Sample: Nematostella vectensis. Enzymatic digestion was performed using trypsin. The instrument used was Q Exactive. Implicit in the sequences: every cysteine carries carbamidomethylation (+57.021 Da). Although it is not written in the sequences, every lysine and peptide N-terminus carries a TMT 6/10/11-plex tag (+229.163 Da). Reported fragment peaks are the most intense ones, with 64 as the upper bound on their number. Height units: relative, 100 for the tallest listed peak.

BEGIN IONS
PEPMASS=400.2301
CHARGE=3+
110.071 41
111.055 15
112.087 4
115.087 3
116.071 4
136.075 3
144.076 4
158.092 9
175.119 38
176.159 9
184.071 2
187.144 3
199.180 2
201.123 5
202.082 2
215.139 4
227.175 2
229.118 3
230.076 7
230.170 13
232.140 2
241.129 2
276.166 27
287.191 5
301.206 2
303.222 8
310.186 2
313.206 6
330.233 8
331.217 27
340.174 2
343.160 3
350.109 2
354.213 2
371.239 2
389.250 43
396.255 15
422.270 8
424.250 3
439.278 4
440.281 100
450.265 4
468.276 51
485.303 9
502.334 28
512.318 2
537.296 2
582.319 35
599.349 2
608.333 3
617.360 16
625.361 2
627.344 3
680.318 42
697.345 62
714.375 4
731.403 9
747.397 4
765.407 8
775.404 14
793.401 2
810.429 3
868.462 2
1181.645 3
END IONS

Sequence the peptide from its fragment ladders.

A neutral mass of 1197.668 Da follows from the precursor at m/z 400.2301 with charge 3+.

For the y series, read from the C-terminus and start from water plus a proton (19.018):
y1 175.119: +156.101 = R
y2 276.166: +101.047 = T
y3 389.250: +113.084 = L/I
y4 502.334: +113.084 = L/I
y5 617.360: +115.026 = D
y6 731.403: +114.043 = N
y7 868.462: +137.059 = H
What is left from the last y ion to MH+: 330.21 = T with the terminal +229.16

b ions in order from the N-terminus, measured from a proton (1.007):
b1 331.217: +330.210 = T with the terminal +229.16
b2 468.276: +137.059 = H
b3 582.319: +114.043 = N
b4 697.345: +115.026 = D
b5 810.429: +113.084 = L/I
Beyond the last b ion, up to the whole peptide (MH+, less water): 370.24 = an unresolved gap

The match is the peptide THNDLLTR. Its calculated mass is 1197.667 Da. These steps cannot tell L from I.

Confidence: confident, 99%
Ions assigned:
a2 440.281
b4 697.345
b2 468.276
y3 389.250
b4-NH3 680.318
immonium H 110.071
y1 175.119
b3 582.319
y4 502.334
y2 276.166
b1 331.217
y5 617.360
tag ion 230.170
y1-NH3 158.092
y4-NH3 485.303
y6 731.403
a1 303.222
ND internal 230.076
DL-CO internal 201.123
immonium R-NH3 112.087
y6-NH3 714.375
LT internal 215.139
b2-H2O 450.265
DL internal 229.118
NDL internal 343.160
LT-CO internal 187.144
b5 810.429
y3-H2O 371.239
ND-CO internal 202.082
LL-CO internal 199.180
b5-NH3 793.401
y7 868.462
b4-H2O²⁺ 340.174
y5-H2O 599.349
LL internal 227.175